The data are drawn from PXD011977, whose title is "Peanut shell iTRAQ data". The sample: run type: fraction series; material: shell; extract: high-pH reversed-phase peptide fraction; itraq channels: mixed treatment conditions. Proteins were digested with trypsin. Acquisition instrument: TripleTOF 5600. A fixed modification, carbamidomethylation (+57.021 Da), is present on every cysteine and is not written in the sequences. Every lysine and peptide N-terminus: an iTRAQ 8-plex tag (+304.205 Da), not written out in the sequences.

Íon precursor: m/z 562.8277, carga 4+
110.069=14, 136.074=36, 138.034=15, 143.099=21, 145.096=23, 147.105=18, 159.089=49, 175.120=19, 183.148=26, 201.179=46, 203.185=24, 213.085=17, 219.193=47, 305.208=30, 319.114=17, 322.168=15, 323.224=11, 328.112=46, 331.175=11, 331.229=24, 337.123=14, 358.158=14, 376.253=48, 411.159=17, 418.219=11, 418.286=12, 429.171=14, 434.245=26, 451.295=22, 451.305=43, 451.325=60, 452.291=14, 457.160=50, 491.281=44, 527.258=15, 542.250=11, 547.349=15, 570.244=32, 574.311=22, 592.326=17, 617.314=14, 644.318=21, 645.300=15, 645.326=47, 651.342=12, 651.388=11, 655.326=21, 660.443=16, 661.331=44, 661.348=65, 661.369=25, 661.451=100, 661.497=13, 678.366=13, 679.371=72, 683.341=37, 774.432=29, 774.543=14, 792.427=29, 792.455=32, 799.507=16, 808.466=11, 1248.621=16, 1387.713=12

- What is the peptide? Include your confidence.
  * ADTSIPDDELLIPLK | 0.99

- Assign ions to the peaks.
  331.229 is y3++; 376.253 is b1; 451.325 is y1; 457.160 is internal PDDE; 491.281 is b2; 570.244 is internal PDDEL; 574.311 is b3-H2O; 592.326 is b3; 661.348 is b4-H2O; 661.451 is y3; 774.432 is b5-H2O; 774.543 is y4; 792.427 is b5

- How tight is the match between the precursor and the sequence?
  The m/z should be 562.8279 in theory, so the error is -0.3 ppm.

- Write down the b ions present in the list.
  b1, b2, b3 and b5.

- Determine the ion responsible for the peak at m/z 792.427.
  The ion at m/z 792.427 is b5, corresponding to the first 5 residues (ADTSI), charge 1+.